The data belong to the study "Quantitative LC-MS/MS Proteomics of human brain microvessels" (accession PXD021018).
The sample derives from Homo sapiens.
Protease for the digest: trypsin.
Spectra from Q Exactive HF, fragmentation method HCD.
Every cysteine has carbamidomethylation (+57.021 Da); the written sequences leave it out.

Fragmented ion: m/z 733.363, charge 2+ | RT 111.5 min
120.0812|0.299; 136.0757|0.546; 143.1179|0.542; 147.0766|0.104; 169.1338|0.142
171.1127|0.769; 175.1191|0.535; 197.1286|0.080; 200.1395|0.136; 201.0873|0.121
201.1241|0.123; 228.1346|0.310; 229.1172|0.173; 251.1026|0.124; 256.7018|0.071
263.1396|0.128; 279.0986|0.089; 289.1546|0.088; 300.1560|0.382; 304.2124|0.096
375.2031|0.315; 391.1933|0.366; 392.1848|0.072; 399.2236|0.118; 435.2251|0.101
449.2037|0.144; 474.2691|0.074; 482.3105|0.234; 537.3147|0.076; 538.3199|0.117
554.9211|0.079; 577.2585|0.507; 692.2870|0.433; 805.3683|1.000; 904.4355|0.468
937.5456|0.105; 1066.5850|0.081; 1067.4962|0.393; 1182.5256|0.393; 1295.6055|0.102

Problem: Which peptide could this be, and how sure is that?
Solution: VALDYVLDADTDR (very high)

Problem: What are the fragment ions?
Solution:
* 175.1191 = y1
* 391.1933 = y3
* 577.2585 = y5
* 692.2870 = y6
* 805.3683 = y7
* 904.4355 = y8
* 1067.4962 = y9
* 1182.5256 = y10
* 1295.6055 = y11
* 171.1127 = b2
* 399.2236 = b4
* 143.1179 = a2
* 201.1241 = internal LD-CO
* 229.1172 = internal LD
* 251.1026 = internal DY-CO
* 263.1396 = internal YV
* 279.0986 = internal DY
* 300.1560 = internal ALD
* 392.1848 = internal LDY
* 136.0757 = imm. Y

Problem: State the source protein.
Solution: Integrin alpha-7 (ITGA7, Q13683), residues 566 to 578.